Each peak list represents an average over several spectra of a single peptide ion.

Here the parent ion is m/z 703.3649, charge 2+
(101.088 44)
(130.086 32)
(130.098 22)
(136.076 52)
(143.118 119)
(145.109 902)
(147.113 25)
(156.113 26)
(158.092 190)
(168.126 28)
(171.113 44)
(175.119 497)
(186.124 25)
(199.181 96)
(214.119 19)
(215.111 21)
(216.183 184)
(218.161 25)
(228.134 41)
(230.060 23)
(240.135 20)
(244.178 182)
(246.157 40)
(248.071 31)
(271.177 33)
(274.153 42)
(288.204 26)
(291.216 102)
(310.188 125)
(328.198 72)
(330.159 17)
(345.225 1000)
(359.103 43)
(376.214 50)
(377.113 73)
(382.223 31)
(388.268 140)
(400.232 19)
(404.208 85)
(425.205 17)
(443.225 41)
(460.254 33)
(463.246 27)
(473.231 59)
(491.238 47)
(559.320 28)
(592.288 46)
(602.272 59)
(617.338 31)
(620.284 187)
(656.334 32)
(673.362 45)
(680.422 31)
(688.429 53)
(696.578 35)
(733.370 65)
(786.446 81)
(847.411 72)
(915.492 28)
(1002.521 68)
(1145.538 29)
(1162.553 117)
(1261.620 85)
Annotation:
175.12: y1
288.20: y2
345.23: y3
460.25: y4
559.32: y5
673.36: y6
786.45: y7
915.49: y8
1002.52: y9
1162.55: y10
244.18: b1
404.21: b2
491.24: b3
620.28: b4
733.37: b5
847.41: b6
158.09: y1-17
271.18: y2-17
328.20: y3-17
443.23: y4-17
656.33: y6-17
473.23: b3-18
602.27: b4-18
216.18: a1
376.21: a2
463.25: a3
592.29: a4
143.12: internal-GL-28
171.11: internal-GL
186.12: internal-NV-28
214.12: internal-NV
228.13: internal-LN
230.06: internal-C[Carbamidomethyl]S-18
248.07: internal-C[Carbamidomethyl]S
359.10: internal-C[Carbamidomethyl]SE-18
377.11: internal-C[Carbamidomethyl]SE
145.11: tag ion
Sequence: [iTRAQ4plex]-VC[Carbamidomethyl]SELNVDGLR (99%)
Monoisotopic mass: 1404.7153 Da
Share of listed intensity explained: 80%
Cleavages seen: 10 of 10
Order taken from the database: none

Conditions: The analysed material came from Arabidopsis thaliana. The experiment used HCD for fragmentation.